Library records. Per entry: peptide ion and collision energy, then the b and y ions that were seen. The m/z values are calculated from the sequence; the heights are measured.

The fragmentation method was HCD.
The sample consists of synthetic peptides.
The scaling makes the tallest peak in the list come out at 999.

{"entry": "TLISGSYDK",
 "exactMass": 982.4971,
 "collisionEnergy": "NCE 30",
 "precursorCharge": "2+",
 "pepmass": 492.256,
 "mz": [147.113, 215.139, 262.140, 328.223, 385.190, 425.203, 512.235, 569.257, 656.289, 769.373, 882.457],
 "intensity": [93, 587, 62, 29, 26, 47, 33, 150, 657, 999, 33],
 "ion": ["y1", "b2", "y2", "b3", "y7++", "y3", "y4", "y5", "y6", "y7", "y8"]}

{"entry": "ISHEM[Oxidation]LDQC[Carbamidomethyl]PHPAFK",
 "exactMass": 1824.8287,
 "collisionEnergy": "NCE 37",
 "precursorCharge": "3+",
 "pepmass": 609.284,
 "mz": [147.113, 183.113, 201.123, 294.181, 338.182, 348.695, 365.218, 462.271, 467.225, 599.330, 614.260, 696.383, 727.344, 842.371, 856.413, 984.472, 1099.499, 1212.583],
 "intensity": [316, 33, 177, 216, 129, 58, 109, 999, 60, 52, 153, 349, 106, 121, 119, 113, 34, 37],
 "ion": ["y1", "y3++", "b2", "y2", "b3", "y6++", "y3", "y4", "b4", "y5", "b5", "y6", "b6", "b7", "y7", "y8", "y9", "y10"]}

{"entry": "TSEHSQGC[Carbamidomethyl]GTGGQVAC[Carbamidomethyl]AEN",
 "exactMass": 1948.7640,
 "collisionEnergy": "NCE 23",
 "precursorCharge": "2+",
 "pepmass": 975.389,
 "mz": [133.061, 262.103, 333.140, 455.188, 493.171, 542.221, 564.208, 644.255, 663.277, 670.279, 693.789, 727.301, 729.307, 791.335, 809.323, 816.828, 844.841, 848.357, 887.331, 905.378, 909.362, 944.353, 1006.426, 1045.400, 1063.447, 1102.422, 1159.443, 1223.478, 1280.499, 1287.502, 1386.570, 1457.607, 1617.638, 1688.675],
 "intensity": [32, 113, 132, 41, 404, 32, 358, 73, 123, 135, 117, 66, 146, 57, 282, 24, 363, 44, 147, 85, 999, 78, 40, 170, 96, 84, 81, 40, 102, 264, 700, 653, 182, 120],
 "ion": ["y1", "y2", "y3", "b4", "y4", "b5", "y5", "b13++", "y6", "b6", "b14++", "b7", "b15++", "y7", "b16++", "y16++", "b17++", "y8", "b8", "y9", "b18++", "b9", "y10", "b10", "y11", "b11", "b12", "y12", "y13", "b13", "b14", "b15", "b16", "b17"]}

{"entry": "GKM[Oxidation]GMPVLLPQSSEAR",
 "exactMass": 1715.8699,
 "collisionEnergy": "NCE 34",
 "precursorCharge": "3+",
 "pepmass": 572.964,
 "mz": [167.083, 175.119, 186.124, 246.156, 359.175, 375.199, 387.691, 415.717, 444.233, 462.231, 521.221, 549.263, 677.321, 717.342, 736.368, 774.374, 830.426, 830.431, 887.458, 943.510, 1000.542],
 "intensity": [19, 178, 77, 174, 65, 21, 474, 36, 24, 78, 104, 475, 265, 87, 18, 999, 209, 209, 61, 94, 76],
 "ion": ["b3++", "y1", "b2", "y2", "b7++", "y3", "y7++", "b8++", "y8++", "y4", "b5", "y5", "y6", "b7", "b14++", "y7", "b8", "y15++", "y8", "b9", "y9"]}

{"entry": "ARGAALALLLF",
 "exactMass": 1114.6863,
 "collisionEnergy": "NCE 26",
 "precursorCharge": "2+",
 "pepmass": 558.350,
 "mz": [166.086, 279.170, 306.185, 362.727, 392.254, 419.269, 475.811, 540.325, 611.362, 724.446, 837.531, 950.615],
 "intensity": [117, 289, 23, 330, 17, 539, 78, 23, 122, 670, 999, 122],
 "ion": ["y1", "y2", "b7++", "b8++", "y3", "b9++", "b10++", "b6", "b7", "b8", "b9", "b10"]}

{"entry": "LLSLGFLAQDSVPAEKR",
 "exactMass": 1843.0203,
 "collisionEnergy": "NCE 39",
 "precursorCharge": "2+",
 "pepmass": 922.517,
 "mz": [175.119, 227.175, 303.214, 314.207, 432.257, 484.313, 503.294, 600.346, 631.381, 699.415, 709.375, 786.447, 901.474, 1029.532, 1100.569, 1213.654, 1360.722, 1417.743, 1530.828, 1617.859],
 "intensity": [580, 500, 662, 295, 64, 25, 31, 992, 34, 138, 15, 999, 371, 406, 791, 424, 132, 318, 29, 64],
 "ion": ["y1", "b2", "y2", "b3", "y3", "b5", "y4", "y5", "b6", "y6", "y13++", "y7", "y8", "y9", "y10", "y11", "y12", "y13", "y14", "y15"]}

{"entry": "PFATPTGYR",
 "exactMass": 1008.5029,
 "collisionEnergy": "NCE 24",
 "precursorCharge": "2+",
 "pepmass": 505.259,
 "mz": [175.119, 245.128, 297.156, 316.166, 347.680, 395.204, 417.213, 456.732, 496.251, 593.304, 694.352, 765.389, 912.457],
 "intensity": [17, 429, 8, 279, 16, 8, 225, 6, 332, 728, 343, 999, 386],
 "ion": ["y1", "b2", "y5++", "b3", "y6++", "y3", "b4", "y8++", "y4", "y5", "y6", "y7", "y8"]}

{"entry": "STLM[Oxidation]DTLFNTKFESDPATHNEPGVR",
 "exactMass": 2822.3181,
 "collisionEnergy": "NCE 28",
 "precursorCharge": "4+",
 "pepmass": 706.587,
 "mz": [175.119, 189.087, 270.140, 302.171, 404.707, 428.262, 449.206, 455.230, 490.749, 539.275, 557.304, 561.941, 564.233, 595.624, 596.789, 633.638, 640.305, 671.347, 682.661, 704.826, 720.355, 754.038, 778.360, 778.365, 792.380, 808.406, 841.392, 842.408, 873.898, 879.087, 909.454, 949.953, 1023.487, 1077.544],
 "intensity": [39, 171, 20, 61, 86, 97, 59, 78, 25, 999, 42, 28, 18, 33, 36, 59, 68, 89, 137, 56, 99, 115, 208, 208, 496, 73, 521, 253, 31, 226, 44, 39, 45, 32],
 "ion": ["y1", "b2", "y7+++", "b3", "y7++", "y4", "b4", "y8++", "y9++", "y10++", "y5", "y15+++", "b5", "y16+++", "y11++", "y17+++", "y12++", "y6", "y18+++", "y13++", "y19+++", "y20+++", "y14++", "b7", "y21+++", "y7", "y22+++", "y15++", "b15++", "y23+++", "y8", "y17++", "y18++", "y10"]}

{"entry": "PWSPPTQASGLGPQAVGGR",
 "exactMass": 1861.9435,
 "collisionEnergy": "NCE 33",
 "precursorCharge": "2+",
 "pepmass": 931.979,
 "mz": [175.119, 284.139, 289.162, 371.171, 388.230, 459.267, 468.224, 684.379, 698.371, 741.400, 746.897, 790.413, 854.484, 911.506, 998.538, 1069.575, 1179.579, 1197.633, 1298.681, 1395.734, 1492.787, 1579.819],
 "intensity": [68, 189, 98, 107, 32, 37, 28, 59, 66, 151, 999, 26, 27, 115, 151, 155, 21, 57, 61, 163, 147, 87],
 "ion": ["y1", "b2", "y3", "b3", "y4", "y5", "b4", "y7", "y15++", "y8", "y16++", "y17++", "y9", "y10", "y11", "y12", "b12", "y13", "y14", "y15", "y16", "y17"]}

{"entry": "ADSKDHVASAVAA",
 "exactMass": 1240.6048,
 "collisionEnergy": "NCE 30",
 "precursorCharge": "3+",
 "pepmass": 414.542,
 "mz": [161.092, 187.071, 274.103, 327.646, 377.180, 412.698, 456.215, 491.733, 654.284, 753.353, 824.390, 911.422, 982.459, 1081.527],
 "intensity": [999, 439, 74, 96, 412, 578, 752, 609, 388, 190, 206, 176, 330, 64],
 "ion": ["y2", "b2", "b3", "b6++", "b7++", "b8++", "b9++", "b10++", "b6", "b7", "b8", "b9", "b10", "b11"]}

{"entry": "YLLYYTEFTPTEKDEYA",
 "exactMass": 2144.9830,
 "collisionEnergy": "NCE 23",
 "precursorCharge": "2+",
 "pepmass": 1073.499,
 "mz": [253.118, 277.155, 390.239, 553.302, 625.283, 716.365, 754.325, 878.883, 882.922, 935.425, 946.456, 947.443, 952.426, 1028.975, 1053.474, 1093.524, 1194.572, 1200.542, 1329.584, 1430.632, 1593.696, 1756.759, 1893.879],
 "intensity": [424, 565, 485, 304, 164, 190, 83, 118, 83, 252, 124, 802, 999, 464, 577, 224, 261, 354, 180, 335, 201, 81, 117],
 "ion": ["y2", "b2", "b3", "b4", "y5", "b5", "y6", "y14++", "b14++", "y15++", "b7", "b15++", "y8", "b16++", "y9", "b8", "b9", "y10", "y11", "y12", "y13", "y14", "b15"]}

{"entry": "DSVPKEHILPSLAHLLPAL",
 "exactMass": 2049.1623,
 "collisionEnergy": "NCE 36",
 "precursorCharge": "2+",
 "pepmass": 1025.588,
 "mz": [132.102, 203.066, 203.139, 300.192, 302.135, 399.187, 413.276, 510.280, 602.322, 656.325, 658.864, 663.419, 694.383, 762.912, 793.384, 819.454, 875.025, 875.996, 906.468, 1019.552, 1031.625, 1144.709, 1316.721, 1387.758, 1394.852],
 "intensity": [39, 122, 91, 999, 63, 29, 257, 39, 61, 111, 81, 75, 235, 873, 131, 479, 72, 191, 189, 391, 110, 59, 54, 413, 39],
 "ion": ["y1", "b2", "y2", "y3", "b3", "b4", "y4", "b9++", "b11++", "b6", "b12++", "y6", "b13++", "b14++", "b7", "b15++", "y16++", "b16++", "b8", "b9", "y10", "y11", "b12", "b13", "y13"]}

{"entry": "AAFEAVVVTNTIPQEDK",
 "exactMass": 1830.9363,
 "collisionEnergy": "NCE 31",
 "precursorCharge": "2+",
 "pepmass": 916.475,
 "mz": [143.081, 147.113, 262.140, 290.150, 391.182, 419.193, 490.230, 519.241, 589.298, 616.294, 688.366, 729.378, 787.435, 830.425, 888.483, 944.468, 1045.516, 1103.573, 1144.584, 1243.653, 1342.721, 1413.758],
 "intensity": [8, 18, 36, 59, 51, 114, 172, 29, 233, 999, 124, 48, 45, 30, 18, 45, 104, 5, 117, 124, 38, 25],
 "ion": ["b2", "y1", "y2", "b3", "y3", "b4", "b5", "y4", "b6", "y5", "b7", "y6", "b8", "y7", "b9", "y8", "y9", "b11", "y10", "y11", "y12", "y13"]}